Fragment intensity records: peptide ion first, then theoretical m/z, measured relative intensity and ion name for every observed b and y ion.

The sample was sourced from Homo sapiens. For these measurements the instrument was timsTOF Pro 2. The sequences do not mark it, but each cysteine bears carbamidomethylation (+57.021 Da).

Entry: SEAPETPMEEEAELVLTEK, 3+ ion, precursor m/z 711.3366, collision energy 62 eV
217.082/76.7(b2) 276.155/46.1(y2) 288.119/34.7(b3) 377.203/51.3(y3) 385.172/65.3(b4) 490.287/100.0(y4) 514.214/52.3(b5) 589.356/15.0(y5) 615.262/35.2(b6) 645.327/23.8(y11^2+)
702.440/81.9(y6) 712.315/21.8(b7) 759.374/22.8(y13^2+) 809.898/27.5(y14^2+) 831.482/39.9(y7) 843.355/23.8(b8) 902.519/82.4(y8) 972.398/37.8(b9) 1031.562/40.4(y9) 1101.440/21.2(b10)
1160.604/24.9(y10) 1230.483/15.0(b11) 1289.647/16.1(y11) 1301.520/10.9(b12) 1420.688/29.0(y12) 1517.740/7.3(y13) 1618.788/23.3(y14)

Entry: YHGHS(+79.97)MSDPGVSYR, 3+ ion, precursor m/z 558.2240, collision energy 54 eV
175.119/13.1(y1) 248.109/11.2(b4^2+) 301.130/32.1(b2) 331.608/18.5(b5^2+) 338.182/23.5(y2) 339.682/16.1(y6^2+) 358.151/12.3(b3) 425.214/33.9(y3) 440.644/12.0(b7^2+) 495.210/6.5(b4)
524.283/21.1(y4) 581.304/100.0(y5) 678.357/79.1(y6) 793.249/3.7(b6) 793.384/16.6(y7) 880.416/3.7(y8) 995.308/10.5(b8) 1011.456/1.5(y9) 1178.455/8.5(y10)

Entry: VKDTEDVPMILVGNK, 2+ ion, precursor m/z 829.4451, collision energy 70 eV
228.171/59.7(b2) 261.156/58.9(y2) 318.177/55.0(y3) 343.198/38.0(b3) 417.246/76.8(y4) 444.245/42.6(b4) 530.330/100.0(y5) 573.288/19.4(b5) 643.414/60.4(y6) 688.315/60.4(b6)
774.454/20.9(y7) 787.383/58.9(b7) 871.507/55.8(y8) 970.575/60.4(y9) 1015.477/42.6(b9) 1085.602/16.3(y10) 1128.561/35.7(b10) 1214.645/37.2(y11) 1241.645/41.1(b11) 1315.693/58.2(y12)
1340.713/41.1(b12) 1430.720/31.8(y13) 1511.777/29.5(b14)

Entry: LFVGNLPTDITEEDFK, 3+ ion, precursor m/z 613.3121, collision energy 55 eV
294.181/82.5(y2) 360.228/55.3(b3) 409.208/49.5(y3) 531.293/42.7(b5) 538.251/68.9(y4) 644.377/76.7(b6) 667.293/62.2(y5) 768.341/100.0(y6) 996.452/24.3(y8) 1097.500/11.7(y9)
1194.552/65.0(y10)

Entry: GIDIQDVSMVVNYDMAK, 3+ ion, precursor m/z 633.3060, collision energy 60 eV
286.140/100.0(b3) 349.190/33.3(y3) 464.217/36.3(y4) 627.281/34.5(y5) 642.309/15.8(b6) 741.324/50.9(y6) 828.410/17.5(b8) 840.392/36.8(y7) 939.460/5.3(y8) 1070.501/30.4(y9)
1157.533/28.1(y10)

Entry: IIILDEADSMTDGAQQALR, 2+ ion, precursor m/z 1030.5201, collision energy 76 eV
227.175/51.1(b2) 340.259/51.7(b3) 359.240/42.1(y3) 487.299/25.3(y4) 568.370/30.3(b5) 615.357/30.3(y5) 686.394/29.8(y6) 697.413/19.7(b6) 743.416/100.0(y7) 768.450/30.9(b7)
858.443/30.9(y8) 883.477/19.7(b8) 959.490/34.3(y9) 970.509/14.6(b9) 1090.531/5.1(y10) 1101.550/27.0(b10) 1177.563/28.7(y11) 1202.597/5.1(b11) 1292.590/28.7(y12) 1363.627/12.9(y13)
1492.670/22.5(y14) 1607.697/15.7(y15) 1720.781/12.4(y16) 1833.865/5.1(y17)

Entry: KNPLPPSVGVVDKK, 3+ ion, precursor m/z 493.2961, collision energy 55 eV
243.145/100.0(b2) 275.208/64.5(y2) 323.200/13.9(y6^2+) 324.197/36.3(b6^2+) 340.198/42.8(b3) 390.235/54.4(y3) 453.282/74.9(b4) 489.303/55.6(y4) 495.293/31.3(b10^2+) 550.335/30.5(b5)
588.372/16.2(y5) 602.340/18.9(b12^2+) 645.393/46.7(y6) 647.388/13.5(b6) 734.420/22.4(b7) 744.461/24.7(y7) 831.493/10.4(y8) 833.488/14.3(b8) 890.509/18.9(b9) 928.546/38.2(y9)
1025.599/14.7(y10)

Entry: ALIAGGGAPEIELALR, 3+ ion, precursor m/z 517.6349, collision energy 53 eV
175.119/31.8(y1) 288.203/4.6(y2) 298.213/33.8(b3) 359.240/54.9(y3) 426.271/43.6(b5) 470.777/35.4(y8^2+) 472.324/100.0(y4) 540.314/26.1(b7) 601.367/61.0(y5) 611.351/27.2(b8)
714.451/61.0(y6) 843.493/16.9(y7) 940.546/49.7(y8) 1011.583/15.9(y9) 1068.605/4.6(y10) 1182.648/27.7(y12) 1253.685/4.6(y13)

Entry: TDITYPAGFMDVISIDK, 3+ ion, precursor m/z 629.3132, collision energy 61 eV
217.082/51.0(b2) 262.140/43.1(y2) 375.224/41.2(y3) 462.256/100.0(y4) 575.340/57.9(y5) 594.277/90.2(b5) 598.305/56.9(y11^2+) 691.330/31.4(b6) 789.435/50.0(y7) 819.388/58.8(b8)
920.476/41.2(y8) 1124.566/60.8(y10) 1195.603/8.8(y11)

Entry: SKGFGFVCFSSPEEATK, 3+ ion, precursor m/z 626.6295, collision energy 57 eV
216.134/50.7(b2) 248.160/50.7(y2) 273.156/26.7(b3) 319.198/100.0(y3) 337.671/68.7(y6^2+) 381.187/44.7(y7^2+) 420.224/34.0(b4) 442.210/16.7(b8^2+) 448.240/36.7(y4) 477.246/48.7(b5)
559.260/42.0(b10^2+) 577.283/30.0(y5) 624.314/38.7(b6) 674.336/83.3(y6) 723.382/38.7(b7) 761.368/56.7(y7) 848.400/93.3(y8) 866.388/15.3(b16^2+) 883.413/32.0(b8) 995.468/66.0(y9)
1030.481/20.7(b9) 1155.499/7.3(y10) 1254.567/28.7(y11) 1559.683/25.3(b14)

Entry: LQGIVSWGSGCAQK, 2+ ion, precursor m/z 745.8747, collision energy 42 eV
147.113/33.6(y1) 242.150/100.0(b2) 275.171/12.8(y2) 299.171/19.3(b3) 346.208/8.8(y3) 506.239/10.2(y4) 563.261/2.2(y5) 650.293/18.6(y6) 707.314/9.3(y7) 980.425/3.3(y9)
1079.494/6.9(y10)

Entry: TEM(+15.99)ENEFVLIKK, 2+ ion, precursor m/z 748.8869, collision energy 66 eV
231.098/52.0(b2) 275.208/100.0(y2) 378.133/70.1(b3) 388.292/55.9(y3) 501.376/41.7(y4) 507.176/47.2(b4) 600.444/49.6(y5) 621.218/38.6(b5) 747.513/85.8(y6) 750.261/31.5(b6)
876.555/37.8(y7) 897.329/47.2(b7) 990.598/26.8(y8) 996.398/7.1(b8) 1119.641/55.1(y9) 1266.676/17.3(y10) 1395.719/24.4(y11)

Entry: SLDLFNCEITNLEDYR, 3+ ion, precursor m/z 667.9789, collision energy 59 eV
175.119/63.4(y1) 201.123/63.4(b2) 316.150/41.4(b3) 338.182/100.0(y2) 429.234/34.5(b4) 453.209/59.3(y3) 576.303/24.1(b5) 582.252/36.5(y4) 690.346/24.8(b6) 695.336/65.5(y5)
809.379/34.5(y6) 850.376/15.2(b7) 910.427/6.2(y7) 1023.511/12.4(y8) 1152.553/34.5(y9) 1312.584/37.9(y10) 1426.627/45.5(y11)

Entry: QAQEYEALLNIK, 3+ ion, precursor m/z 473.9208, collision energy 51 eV
200.103/63.6(b2) 260.197/95.5(y2) 328.162/76.1(b3) 374.240/100.0(y3) 457.204/68.2(b4) 487.324/86.4(y4) 600.408/86.4(y5) 620.267/35.2(b5) 671.445/62.5(y6)